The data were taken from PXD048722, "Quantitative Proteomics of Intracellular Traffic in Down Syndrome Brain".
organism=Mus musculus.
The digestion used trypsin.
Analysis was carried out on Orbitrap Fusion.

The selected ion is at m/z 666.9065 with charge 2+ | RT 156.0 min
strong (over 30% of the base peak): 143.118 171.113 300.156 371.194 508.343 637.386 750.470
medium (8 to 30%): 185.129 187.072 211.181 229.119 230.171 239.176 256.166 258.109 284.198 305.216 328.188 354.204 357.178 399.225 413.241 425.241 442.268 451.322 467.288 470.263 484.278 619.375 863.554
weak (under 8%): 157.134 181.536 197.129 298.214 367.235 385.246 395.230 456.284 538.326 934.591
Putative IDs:
1. AVLDALLEGK(tmtpro), 0.99
Modified residues: a TMTpro tag on K10
Calculated monoisotopic mass: 1331.7985 Da
Precursor error: -0.0 ppm
Intensity explained: 73%
Bond coverage: 8 of 9
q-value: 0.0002
Annotated peaks: {"143.12": "a2", "157.13": "internal AL-CO", "171.11": "b2", "185.13": "internal AL", "187.07": "internal DA", "229.12": "internal LD", "284.20": "b3", "298.21": "internal ALL", "300.16": "internal LDA", "305.22": "tag ion", "328.19": "internal VLD", "399.23": "b4", "413.24": "internal LDAL", "442.27": "a5", "451.32": "y1", "470.26": "b5", "508.34": "y2", "619.38": "y3-H2O", "637.39": "y3", "750.47": "y4", "863.55": "y5", "934.59": "y6"}